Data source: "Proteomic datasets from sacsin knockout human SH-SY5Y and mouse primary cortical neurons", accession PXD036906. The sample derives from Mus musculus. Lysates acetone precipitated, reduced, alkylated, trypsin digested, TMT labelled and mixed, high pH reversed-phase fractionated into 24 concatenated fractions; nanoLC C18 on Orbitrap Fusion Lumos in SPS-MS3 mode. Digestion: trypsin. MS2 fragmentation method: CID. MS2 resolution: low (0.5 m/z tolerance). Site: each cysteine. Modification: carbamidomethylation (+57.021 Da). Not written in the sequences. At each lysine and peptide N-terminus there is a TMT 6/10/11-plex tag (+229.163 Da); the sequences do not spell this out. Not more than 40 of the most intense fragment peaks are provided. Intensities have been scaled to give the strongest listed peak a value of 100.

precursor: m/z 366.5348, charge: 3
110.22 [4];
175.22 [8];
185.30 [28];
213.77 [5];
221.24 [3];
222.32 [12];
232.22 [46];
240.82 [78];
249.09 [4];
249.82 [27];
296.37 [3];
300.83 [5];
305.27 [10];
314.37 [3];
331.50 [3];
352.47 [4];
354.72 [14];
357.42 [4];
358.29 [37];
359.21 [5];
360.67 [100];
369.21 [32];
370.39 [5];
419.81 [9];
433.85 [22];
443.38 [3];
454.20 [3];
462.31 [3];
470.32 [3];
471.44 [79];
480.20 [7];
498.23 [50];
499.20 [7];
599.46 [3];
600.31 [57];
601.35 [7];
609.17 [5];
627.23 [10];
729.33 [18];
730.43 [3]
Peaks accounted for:
- 175.22: y1+ +R
- 232.22: y2+ +G
- 369.21: y3+ +H
- 185.30: y3++
- 498.23: y4+ +E
- 249.82: y4++
- 627.23: y5+ +E
- 314.37: y5++
- 358.29: b1+ +Q
- 471.44: b2+ +I
- 600.31: b3+ +E
- 729.33: b4+ +E
- 433.85: b5++ +H
- 462.31: b6++ +G
- 480.20: y4-H2O+
- 240.82: y4-H2O++
- 305.27: y5-H2O++
- 443.38: a2+
- 360.67: precursor-H2O+++
- 110.22: H immonium
- 359.21: b1+ iso1
- 370.39: y3+ iso1
- 499.20: y4+ iso1
- 601.35: b3+ iso1
- 730.43: b4+ iso1
Ranked matches:
1) QIEEHGR	confident
Mods: only the fixed ones; Calculated mass: 1096.5828 Da; Explained intensity: 89%; Backbone bonds with an ion: 6 of 6; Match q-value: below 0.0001; Protein match: G protein-regulated inducer of neurite outgrowth 1 (Gprin1, Q3UNH4); Residues: 867-873; Protein's organism: Mus musculus